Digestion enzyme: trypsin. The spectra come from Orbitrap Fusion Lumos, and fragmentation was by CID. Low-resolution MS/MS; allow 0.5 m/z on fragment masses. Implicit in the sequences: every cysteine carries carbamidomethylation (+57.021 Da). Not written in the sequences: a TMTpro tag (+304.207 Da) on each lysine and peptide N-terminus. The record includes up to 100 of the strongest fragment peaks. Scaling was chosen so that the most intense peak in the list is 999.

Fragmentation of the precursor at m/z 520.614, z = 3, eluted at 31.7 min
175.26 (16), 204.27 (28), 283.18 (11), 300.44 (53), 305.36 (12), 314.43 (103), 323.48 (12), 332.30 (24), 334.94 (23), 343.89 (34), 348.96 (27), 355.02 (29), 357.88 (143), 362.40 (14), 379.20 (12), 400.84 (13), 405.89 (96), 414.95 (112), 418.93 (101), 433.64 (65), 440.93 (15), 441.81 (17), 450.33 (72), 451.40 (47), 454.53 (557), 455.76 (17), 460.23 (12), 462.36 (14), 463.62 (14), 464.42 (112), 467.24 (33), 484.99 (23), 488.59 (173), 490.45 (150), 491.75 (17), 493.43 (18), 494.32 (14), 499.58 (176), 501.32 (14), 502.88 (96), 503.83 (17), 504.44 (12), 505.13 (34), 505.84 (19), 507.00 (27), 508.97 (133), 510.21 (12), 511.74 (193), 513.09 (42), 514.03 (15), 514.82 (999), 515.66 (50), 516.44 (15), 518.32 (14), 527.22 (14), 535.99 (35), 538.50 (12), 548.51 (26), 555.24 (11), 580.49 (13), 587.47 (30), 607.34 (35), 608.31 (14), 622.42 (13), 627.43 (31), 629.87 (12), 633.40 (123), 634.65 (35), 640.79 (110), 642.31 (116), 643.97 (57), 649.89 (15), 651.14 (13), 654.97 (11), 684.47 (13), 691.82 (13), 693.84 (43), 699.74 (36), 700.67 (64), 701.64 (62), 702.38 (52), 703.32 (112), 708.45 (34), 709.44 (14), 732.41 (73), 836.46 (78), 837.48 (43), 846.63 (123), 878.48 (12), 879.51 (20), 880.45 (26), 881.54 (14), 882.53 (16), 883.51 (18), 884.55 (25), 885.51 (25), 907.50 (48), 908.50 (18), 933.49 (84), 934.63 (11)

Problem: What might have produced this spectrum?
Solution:
1) GQHSNVDMLVR 99%

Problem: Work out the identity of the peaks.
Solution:
314.43 b3^2+
405.89 b5-H2O^2+
414.95 b5^2+ or y7-H2O^2+
464.42 b6^2+
467.24 y8^2+
490.45 b2
514.82 prec-H2O^3+
535.99 y9^2+
587.47 b8^2+
627.43 b3
633.40 y5
643.97 b9^2+
732.41 y6
846.63 y7
933.49 y8
934.63 y8 isotope

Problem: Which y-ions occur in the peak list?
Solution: y5, y6, y7, y8 and y9.

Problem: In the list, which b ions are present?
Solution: b2, b3, b6, b8 and b9.

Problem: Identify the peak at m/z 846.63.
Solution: The m/z 846.63 peak is y7, meaning the last 7 residues (NVDMLVR), charge 1+.

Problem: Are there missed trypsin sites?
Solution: None.